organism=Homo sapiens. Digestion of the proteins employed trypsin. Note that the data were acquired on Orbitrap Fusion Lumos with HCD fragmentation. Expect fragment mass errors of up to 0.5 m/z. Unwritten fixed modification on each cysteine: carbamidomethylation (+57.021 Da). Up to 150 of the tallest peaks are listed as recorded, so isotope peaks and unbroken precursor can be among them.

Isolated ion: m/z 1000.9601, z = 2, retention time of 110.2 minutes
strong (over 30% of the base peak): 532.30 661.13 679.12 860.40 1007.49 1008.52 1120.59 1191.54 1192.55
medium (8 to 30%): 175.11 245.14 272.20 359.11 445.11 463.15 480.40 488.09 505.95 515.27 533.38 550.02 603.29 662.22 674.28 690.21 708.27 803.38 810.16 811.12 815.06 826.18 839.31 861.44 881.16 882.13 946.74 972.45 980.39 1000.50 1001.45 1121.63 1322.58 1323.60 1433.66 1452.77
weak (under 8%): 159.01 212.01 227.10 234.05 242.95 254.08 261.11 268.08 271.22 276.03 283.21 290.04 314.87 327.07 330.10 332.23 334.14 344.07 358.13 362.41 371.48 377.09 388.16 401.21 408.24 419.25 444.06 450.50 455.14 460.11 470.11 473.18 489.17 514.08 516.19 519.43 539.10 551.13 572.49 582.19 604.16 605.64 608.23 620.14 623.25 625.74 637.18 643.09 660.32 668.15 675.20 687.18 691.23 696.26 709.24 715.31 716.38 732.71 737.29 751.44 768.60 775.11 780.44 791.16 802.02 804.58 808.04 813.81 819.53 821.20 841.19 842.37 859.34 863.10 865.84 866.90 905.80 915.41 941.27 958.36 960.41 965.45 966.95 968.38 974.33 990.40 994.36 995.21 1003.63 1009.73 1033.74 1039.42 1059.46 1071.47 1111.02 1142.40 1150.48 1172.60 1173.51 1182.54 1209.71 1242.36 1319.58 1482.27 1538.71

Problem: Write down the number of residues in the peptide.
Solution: Length: 18 residues.

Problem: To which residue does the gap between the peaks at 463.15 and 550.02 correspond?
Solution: A residue mass of 87.03, that of serine (S), matches the observed gap of 86.87.

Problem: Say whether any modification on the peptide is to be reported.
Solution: Yes. Present: acetylation on the N-terminus.

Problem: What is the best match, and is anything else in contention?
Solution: (ac)-MSSDSEMAIFGEAAPFLR
Match confidence: 0.99

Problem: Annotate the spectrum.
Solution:
y1	175.11
b2-H2O	242.95
b2	261.11
b3-H2O	330.10
b4-H2O	445.11
b4	463.15
y4-NH3	515.27
y4-NH3 isotope	516.19
y4	532.30
y4 isotope	533.38
b5	550.02
b5 isotope	551.13
y5	603.29
y5 isotope	604.16
b6-H2O	661.13
b6-H2O isotope	662.22
y6	674.28
y6 isotope	675.20
b6	679.12
y7	803.38
b7	810.16
b7 isotope	811.12
y8-H2O	842.37
y8	860.40
y8 isotope	861.44
b8	881.16
b8 isotope	882.13
y9-NH3	990.40
b9	994.36
b9 isotope	995.21
y9	1007.49
y9 isotope	1008.52
y10	1120.59
y10 isotope	1121.63
y11	1191.54
y11 isotope	1192.55
y12	1322.58
y12 isotope	1323.60
y13-H2O	1433.66
y14	1538.71

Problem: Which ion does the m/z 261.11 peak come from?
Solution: At m/z 261.11: b2, corresponding to the first 2 residues (MS), charge 1+.

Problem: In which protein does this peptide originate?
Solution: Myosin-4 (MYH4, Q9Y623), residues 1 to 18; number of other genes with the same peptide: 1.

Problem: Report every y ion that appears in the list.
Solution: y1, y4, y5, y6, y7, y8, y9, y10, y11, y12 and y14.

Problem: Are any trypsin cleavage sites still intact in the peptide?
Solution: None present.